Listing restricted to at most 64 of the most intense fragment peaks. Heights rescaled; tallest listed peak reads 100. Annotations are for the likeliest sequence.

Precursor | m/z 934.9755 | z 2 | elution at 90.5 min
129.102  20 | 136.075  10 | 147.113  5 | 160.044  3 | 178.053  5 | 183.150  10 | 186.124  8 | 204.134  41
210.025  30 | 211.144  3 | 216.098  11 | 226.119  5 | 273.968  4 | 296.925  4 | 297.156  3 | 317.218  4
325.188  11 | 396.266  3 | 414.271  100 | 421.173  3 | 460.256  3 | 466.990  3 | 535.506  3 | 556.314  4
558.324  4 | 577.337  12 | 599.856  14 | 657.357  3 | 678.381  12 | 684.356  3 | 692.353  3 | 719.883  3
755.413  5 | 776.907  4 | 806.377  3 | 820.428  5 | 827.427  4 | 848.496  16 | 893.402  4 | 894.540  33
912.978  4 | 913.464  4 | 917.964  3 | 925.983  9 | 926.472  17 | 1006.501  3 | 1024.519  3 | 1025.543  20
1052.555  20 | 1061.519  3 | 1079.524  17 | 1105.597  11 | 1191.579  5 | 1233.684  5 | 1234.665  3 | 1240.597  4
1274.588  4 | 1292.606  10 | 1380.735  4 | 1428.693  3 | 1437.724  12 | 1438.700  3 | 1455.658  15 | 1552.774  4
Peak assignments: y(1) (147.113); y(2) (204.134); y(3) (317.218); y(4) (414.271); y(5) (577.337); y(6) (678.381); y(8) (848.496); y(10) (1105.597); y(11) (1233.684); y(12) (1380.735); y(14) (1552.774); y(14) 2+ (776.907); y(15) 2+ (827.427); b(2) (216.098); b(8) (893.402); b(11) (1191.579); b(12) (1292.606); b(13) (1455.658); y(1)-H2O (129.102); y(2)-H2O (186.124); b(12)-H2O (1274.588); precursor-H2O 2+ (925.983); precursor-NH3 2+ (926.472); PI-CO internal (183.150); PI internal (211.144); TDGF internal (421.173); immonium Y (136.075)
Rank 1: TNTDGFKEQGITYPIGK
Match confidence: almost certain, 99%
Modifications: none | Calculated monoisotopic mass: 1867.9316 Da | Precursor error: +2.6 ppm | Share of listed intensity explained: 57% | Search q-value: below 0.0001 | Precursor neutral mass: 1867.936 Da | Residues the ladder does not order: T1-N2, D4-G5, G10-I11

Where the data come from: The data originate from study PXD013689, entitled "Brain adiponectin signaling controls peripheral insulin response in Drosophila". The sample material stems from Drosophila melanogaster. Digestion of the proteins employed trypsin. Instrument: Q Exactive.